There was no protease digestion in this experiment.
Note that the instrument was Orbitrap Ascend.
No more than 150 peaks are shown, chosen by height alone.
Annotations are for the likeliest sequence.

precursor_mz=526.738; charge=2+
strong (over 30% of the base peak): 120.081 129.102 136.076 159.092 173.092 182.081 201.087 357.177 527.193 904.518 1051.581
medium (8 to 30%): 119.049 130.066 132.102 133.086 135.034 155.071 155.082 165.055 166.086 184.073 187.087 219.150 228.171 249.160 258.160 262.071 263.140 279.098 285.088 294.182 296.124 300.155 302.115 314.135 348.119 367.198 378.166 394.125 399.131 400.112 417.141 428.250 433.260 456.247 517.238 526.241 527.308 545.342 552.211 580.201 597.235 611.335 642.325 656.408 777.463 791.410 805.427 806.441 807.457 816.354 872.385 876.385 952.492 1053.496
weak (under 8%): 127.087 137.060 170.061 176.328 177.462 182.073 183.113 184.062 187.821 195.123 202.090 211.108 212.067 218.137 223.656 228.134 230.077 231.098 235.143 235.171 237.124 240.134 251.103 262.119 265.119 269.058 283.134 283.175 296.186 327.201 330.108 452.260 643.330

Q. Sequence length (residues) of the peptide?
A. It has 9 residues.

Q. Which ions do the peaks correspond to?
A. 182.081 (y1 +Y), 296.124 (y2 +N), 597.235 (y4 +WD), 201.087 (b2 +AE), 300.155 (b3 +V), 357.177 (b4 +G), 456.247 (b5 +V), 642.325 (b6 +W), 279.098 (y2-NH3), 394.125 (y3-NH3), 580.201 (y4-NH3), 173.092 (a2), 428.250 (a5), 136.076 (imm. Y), 159.092 (imm. W), 202.090 (b2 13C), 643.330 (b6 13C)

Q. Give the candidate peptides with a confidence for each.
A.
- AEVGVWDNY [0.99]

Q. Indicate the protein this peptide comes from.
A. T-complex protein 1 subunit zeta (CCT6A, P40227), residues 490 to 498.

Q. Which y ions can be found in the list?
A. y1, y2 and y4.

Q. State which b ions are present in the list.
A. b2, b3, b4, b5 and b6.